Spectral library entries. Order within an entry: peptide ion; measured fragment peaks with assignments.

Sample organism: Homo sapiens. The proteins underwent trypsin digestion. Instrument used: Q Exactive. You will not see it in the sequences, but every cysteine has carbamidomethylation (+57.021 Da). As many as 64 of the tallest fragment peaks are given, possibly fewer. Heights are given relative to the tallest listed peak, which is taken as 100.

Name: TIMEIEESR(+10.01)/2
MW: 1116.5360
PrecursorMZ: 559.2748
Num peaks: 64
84.044 7 imm E-H2O
84.081 1
85.011 3
86.091 2
86.096 29 imm L/I
86.102 1
90.095 7
92.016 6
101.071 13
102.055 5 imm E
104.053 8 imm M
110.071 6
115.021 2
120.081 9
120.095 2
122.084 1
122.097 1
129.066 2
129.102 3
136.076 4
137.104 3
137.116 10
142.123 6
143.118 6
155.127 3
158.402 1
159.077 2
160.042 2
167.103 3
169.133 2
173.129 6
175.118 1
178.053 8
185.128 8 y1
185.165 5
187.144 100 a2
188.074 2
197.128 3 b2-H2O
201.124 5
210.026 4
215.139 26 b2
217.137 2
228.134 2
229.119 1
233.095 6 int(ME-CO)
234.134 2
243.135 2 int(EI)
247.106 1
254.136 1
261.090 9 int(ME)
261.122 2
266.156 1
272.160 10 y2
346.179 2 b3
401.201 5 y3
467.262 5
530.245 5 y4
538.296 2
615.829 1
643.330 11 y5
754.351 2
772.369 8 y6
902.412 2
903.412 18 y7
Estimated confidence: 99%

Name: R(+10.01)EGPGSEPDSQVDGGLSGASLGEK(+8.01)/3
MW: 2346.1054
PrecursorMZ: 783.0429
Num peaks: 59
176.020 11
178.054 51
185.092 6
185.128 21
192.659 5
207.113 10
210.026 36
213.087 26
216.098 17 int(SGA)
217.098 36
230.079 11 int(DGG)
235.109 11
266.159 8 y2-H2O
288.134 40
296.159 10 b2
299.137 13 int(GPGS)
306.147 14
311.137 13
317.149 10
333.213 6
341.192 20 y3
410.167 17
418.271 7
428.177 13 int(PDSQ)
454.276 10 y4
465.280 10
541.309 20 y5
548.269 22
595.290 12
606.620 8
612.357 8
633.323 20
669.365 30 y7
688.837 16
695.335 27 a7
697.350 25
697.851 28 y15-H2O++
705.326 11 b7-H2O
723.330 100 b7
751.572 9
752.871 16
755.394 10
756.402 42 y8
761.383 25
787.432 12
853.937 19
869.486 12 y9
935.411 28 b9
970.490 23
983.521 28 y11
995.444 12 b21-NH3++
1077.498 14
1098.557 29 y12
1122.502 10 a11
1123.507 10 a11 M+1
1150.497 33 b11
1197.609 16 y13
1368.955 9
1824.635 9
Estimated confidence: 99%

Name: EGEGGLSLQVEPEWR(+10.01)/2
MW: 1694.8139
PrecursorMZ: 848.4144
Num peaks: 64
120.081 49
130.050 8
136.076 19
137.117 32
143.118 10
169.061 19 b2-H2O
173.129 14 int(LS-CO)
175.148 11
178.054 32
183.113 18 int(LS-H2O)
185.127 40 y1
187.072 24 b2
199.072 8
201.124 16 int(LS)
210.026 27
212.104 12
213.161 9
219.149 42
227.103 8 int(EP)
228.134 21 int(QV)
238.164 18
242.151 9 int(LQ)
244.093 22 int(GEG)
247.145 10
255.133 9
297.155 10
298.103 15 b3-H2O
315.166 9 int(GGLS)
329.182 14 int(SLQ)
337.116 12
353.185 14
355.128 11 b4-H2O
371.207 67 y2
394.134 11
412.146 50 b5-H2O
444.600 8
456.281 29
491.347 9
497.238 10
525.227 14 b6-H2O
571.303 16
576.242 11
579.278 16
597.301 100 y4
670.382 14
707.339 14
726.346 51 y5
825.418 58 y6
833.441 23
878.394 15
900.035 13
936.450 16 y7-NH3
953.476 45 y7
954.462 20
1066.555 38 y8
1124.708 18
1125.700 26
1129.136 11
1153.592 74 y9
1250.538 10
1266.675 15 y10
1309.719 11
1324.696 12
1380.726 17 y12
Estimated confidence: 99%